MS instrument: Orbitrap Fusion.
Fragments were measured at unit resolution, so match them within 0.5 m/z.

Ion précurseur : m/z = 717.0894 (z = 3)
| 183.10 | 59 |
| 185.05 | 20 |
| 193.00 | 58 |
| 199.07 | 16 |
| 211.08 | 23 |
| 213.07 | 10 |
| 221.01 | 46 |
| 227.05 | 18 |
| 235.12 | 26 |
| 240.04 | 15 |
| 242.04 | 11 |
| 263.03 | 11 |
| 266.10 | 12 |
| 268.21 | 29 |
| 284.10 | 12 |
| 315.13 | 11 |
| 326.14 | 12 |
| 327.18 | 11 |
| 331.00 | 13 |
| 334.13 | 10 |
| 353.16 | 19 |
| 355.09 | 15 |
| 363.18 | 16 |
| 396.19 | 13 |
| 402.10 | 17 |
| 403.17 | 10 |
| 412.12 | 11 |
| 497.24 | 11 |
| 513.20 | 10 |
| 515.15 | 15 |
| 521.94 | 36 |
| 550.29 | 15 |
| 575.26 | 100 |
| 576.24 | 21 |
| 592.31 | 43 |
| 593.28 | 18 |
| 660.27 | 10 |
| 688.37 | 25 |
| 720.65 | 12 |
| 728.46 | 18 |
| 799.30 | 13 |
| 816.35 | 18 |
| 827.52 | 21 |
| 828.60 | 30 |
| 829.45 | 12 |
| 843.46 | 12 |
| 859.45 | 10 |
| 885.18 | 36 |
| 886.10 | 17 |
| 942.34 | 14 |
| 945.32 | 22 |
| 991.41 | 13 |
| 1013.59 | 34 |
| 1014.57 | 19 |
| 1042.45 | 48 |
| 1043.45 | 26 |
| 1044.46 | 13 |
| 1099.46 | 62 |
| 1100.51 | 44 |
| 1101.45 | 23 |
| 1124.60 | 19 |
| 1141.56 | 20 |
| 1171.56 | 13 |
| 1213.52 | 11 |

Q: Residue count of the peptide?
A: 20 residues.

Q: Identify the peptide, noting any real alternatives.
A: IGPILDTNALQGEVK[+8.0142]PVLQK[+8.0142]
Match probability: 99%
Runners-up: none in contention

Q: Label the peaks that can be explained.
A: [(592.31, "y5"), (885.18, "y16^2"), (1013.59, "y9"), (828.60, "y15^2"), (268.21, "b3"), (827.52, "y7"), (1141.56, "y10"), (1014.57, "y9 13C"), (1124.60, "y10-17"), (593.28, "y5 13C"), (728.46, "y6"), (363.18, "b4-18"), (240.04, "a3"), (396.19, "y3"), (266.10, "y2-17"), (720.65, "y13^2")]

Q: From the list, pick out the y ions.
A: y3, y5, y6, y7, y9, y10, y13, y15 and y16.

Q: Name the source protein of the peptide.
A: Serine/threonine-protein phosphatase 2A 65 kDa regulatory subunit A beta isoform (PPP2R1B, P30154), residues 559 to 578.